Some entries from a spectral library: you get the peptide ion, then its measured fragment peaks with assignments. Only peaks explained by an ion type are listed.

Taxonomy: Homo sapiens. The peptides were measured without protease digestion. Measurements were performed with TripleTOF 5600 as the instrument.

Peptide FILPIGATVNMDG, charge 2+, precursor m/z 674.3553
    m=104.054 h=475 "immonium M"
    m=120.083 h=457 "immonium F"
    m=191.067 h=332 "y2"
    m=233.164 h=724 "a2"
    m=261.157 h=999 "b2"
    m=268.165 h=848 "int PIG"
    m=315.167 h=255 "int TVN"
    m=374.236 h=275 "b3"
    m=436.151 h=212 "y4"
    m=636.264 h=253 "y6"
    m=712.431 h=262 "b7"
    m=813.495 h=206 "b8"
    m=974.446 h=221 "y10"
    m=1026.607 h=226 "b10"
Match confidence: 0.99

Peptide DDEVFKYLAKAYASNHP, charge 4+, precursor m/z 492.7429
    m=116.070 h=359 "y1"
    m=136.077 h=782 "immonium Y"
    m=231.062 h=559 "b2"
    m=247.142 h=247 "int VF"
    m=339.142 h=315 "int SNH"
    m=360.107 h=379 "b3"
    m=454.196 h=322 "y4"
    m=503.939 h=326 "y13 3+"
    m=525.256 h=589 "y5"
    m=536.289 h=466 "y10 2+"
    m=579.982 h=999 "y15 3+"
    m=671.278 h=337 "y6-NH3"
    m=688.295 h=676 "y6"
    m=742.331 h=273 "y7-NH3"
    m=759.343 h=755 "y7"
    m=887.440 h=281 "y8"
    m=897.402 h=563 "b7"
    m=958.485 h=934 "y9"
    m=1234.625 h=982 "y11"
    m=1362.697 h=460 "y12"
    m=1509.798 h=393 "y13"
    m=1719.888 h=489 "y15-H2O"
Match confidence: 0.99

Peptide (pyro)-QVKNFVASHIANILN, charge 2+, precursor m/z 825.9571
    m=110.070 h=999 "immonium H"
    m=183.110 h=264 "a2"
    m=246.146 h=474 "y2"
    m=296.137 h=496 "int ASH"
    m=299.170 h=435 "int IAN"
    m=339.212 h=253 "b3"
    m=436.223 h=742 "b4-NH3"
    m=436.235 h=286 "int HIAN"
    m=453.249 h=510 "b4"
    m=497.763 h=452 "b9 2+"
    m=554.306 h=300 "b10 2+"
    m=572.328 h=274 "a5"
    m=589.820 h=258 "b11 2+"
    m=600.312 h=525 "b5"
    m=638.341 h=291 "b12-NH3 2+"
    m=646.847 h=444 "b12 2+"
    m=682.359 h=295 "b6-NH3"
    m=703.378 h=394 "b13 2+"
    m=976.510 h=472 "b9-H2O"
    m=994.517 h=291 "b9"
    m=1107.605 h=378 "b10"
    m=1178.645 h=273 "b11"
    m=1292.691 h=528 "b12"
    m=1405.757 h=270 "b13"
Match confidence: 0.99

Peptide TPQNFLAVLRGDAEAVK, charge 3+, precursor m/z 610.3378
    m=120.081 h=548 "immonium F"
    m=130.085 h=319 "y1-NH3"
    m=147.111 h=441 "y1"
    m=226.117 h=375 "int PQ"
    m=517.298 h=215 "y5"
    m=576.652 h=527 "y16 3+"
    m=621.362 h=235 "y12 2+"
    m=751.914 h=489 "y14 2+"
    m=807.437 h=251 "y15-NH3 2+"
    m=815.967 h=287 "y15 2+"
    m=958.532 h=200 "y9"
    m=1128.649 h=197 "y11"
    m=1241.691 h=244 "y12"
    m=1388.780 h=458 "y13"
    m=1502.836 h=482 "y14"
    m=1612.885 h=207 "y15-H2O"
    m=1613.843 h=222 "y15-NH3"
    m=1630.898 h=999 "y15"
    m=1727.949 h=887 "y16"
Match confidence: 0.99